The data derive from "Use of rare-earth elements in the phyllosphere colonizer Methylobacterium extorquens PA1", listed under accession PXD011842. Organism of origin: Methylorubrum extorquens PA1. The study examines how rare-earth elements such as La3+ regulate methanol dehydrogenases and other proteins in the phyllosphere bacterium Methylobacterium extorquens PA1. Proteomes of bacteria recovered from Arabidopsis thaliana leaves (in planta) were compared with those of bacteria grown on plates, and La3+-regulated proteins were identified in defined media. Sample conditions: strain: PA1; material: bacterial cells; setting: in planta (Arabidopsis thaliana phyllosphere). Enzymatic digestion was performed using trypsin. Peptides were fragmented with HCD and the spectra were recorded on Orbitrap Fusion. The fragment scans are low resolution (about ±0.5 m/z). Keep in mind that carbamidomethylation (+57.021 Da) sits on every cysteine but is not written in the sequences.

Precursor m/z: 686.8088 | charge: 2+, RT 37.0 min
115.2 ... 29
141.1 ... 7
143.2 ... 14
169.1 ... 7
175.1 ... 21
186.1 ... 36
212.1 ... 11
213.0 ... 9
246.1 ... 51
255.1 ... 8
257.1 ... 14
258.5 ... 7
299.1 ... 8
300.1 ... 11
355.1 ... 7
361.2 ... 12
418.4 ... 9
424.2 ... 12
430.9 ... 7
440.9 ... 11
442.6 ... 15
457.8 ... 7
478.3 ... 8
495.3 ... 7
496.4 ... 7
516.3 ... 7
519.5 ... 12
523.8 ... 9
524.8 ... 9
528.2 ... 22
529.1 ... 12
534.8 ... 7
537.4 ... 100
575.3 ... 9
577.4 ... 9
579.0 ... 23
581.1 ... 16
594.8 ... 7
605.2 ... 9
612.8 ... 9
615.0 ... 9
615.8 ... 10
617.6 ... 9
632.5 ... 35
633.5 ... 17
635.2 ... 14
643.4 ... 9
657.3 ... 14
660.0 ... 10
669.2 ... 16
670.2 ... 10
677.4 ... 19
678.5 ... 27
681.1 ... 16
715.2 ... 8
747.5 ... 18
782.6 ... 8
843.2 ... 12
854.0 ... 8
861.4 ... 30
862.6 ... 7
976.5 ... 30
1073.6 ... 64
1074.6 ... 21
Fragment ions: 175.1 -> y1; 246.1 -> y2; 361.2 -> y3; 575.3 -> y5; 632.5 -> y6; 747.5 -> y7; 861.4 -> y8; 976.5 -> y9; 1073.6 -> y10; 537.4 -> y10++; 115.2 -> b1; 186.1 -> b2; 300.1 -> b3; 169.1 -> b2-NH3; 495.3 -> b5-NH3; 633.5 -> y6 isotope; 862.6 -> y8 isotope; 1074.6 -> y10 isotope
Possible identities:
- [+43.0058]-AANPDNDGTIDAR | highly likely
Modifications: carbamylation on the N-terminus
Molecular formula: C53H85N19O24
Explained intensity: 50%
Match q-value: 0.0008
Protein: Calcium-binding protein (BK022_10105, A0A1S1P9W6)
Position in protein: 106-118
Taxon: Methylorubrum extorquens
Order not shown by the fragments: T9-I10